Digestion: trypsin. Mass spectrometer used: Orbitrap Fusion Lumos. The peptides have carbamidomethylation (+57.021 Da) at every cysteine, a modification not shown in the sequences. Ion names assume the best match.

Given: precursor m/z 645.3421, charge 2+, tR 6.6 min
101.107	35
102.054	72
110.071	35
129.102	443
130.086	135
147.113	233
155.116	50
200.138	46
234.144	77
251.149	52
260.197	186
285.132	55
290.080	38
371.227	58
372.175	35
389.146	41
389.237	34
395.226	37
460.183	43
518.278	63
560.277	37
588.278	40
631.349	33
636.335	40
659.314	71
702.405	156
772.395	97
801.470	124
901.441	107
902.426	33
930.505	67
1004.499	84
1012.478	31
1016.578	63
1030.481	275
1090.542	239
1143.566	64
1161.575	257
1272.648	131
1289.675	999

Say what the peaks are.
{"a1": 101.107, "E immonium": 102.054, "y1-H2O": 129.102, "y1-NH3": 130.086, "y1": 147.113, "b2": 200.138, "y2": 260.197, "CE internal": 290.080, "y3-H2O": 371.227, "LEE internal": 372.175, "CEV internal": 389.146, "y3": 389.237, "ACEV internal": 460.183, "y4": 518.278, "b5": 588.278, "precursor-H2O++": 636.335, "b6": 659.314, "y6": 702.405, "b7": 772.395, "y7": 801.470, "b8": 901.441, "y8": 930.505, "b9-H2O": 1012.478, "b9": 1030.481, "y9": 1090.542, "b10": 1143.566, "y10": 1161.575, "precursor": 1289.675}

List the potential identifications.
KACEVALEEIK (0.99)

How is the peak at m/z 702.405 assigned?
m/z 702.405 is y6: the last 6 residues (ALEEIK), charge 1+.

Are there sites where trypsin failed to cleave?
1; cleavage was missed after K1.

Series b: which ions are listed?
b2, b5, b6, b7, b8, b9 and b10.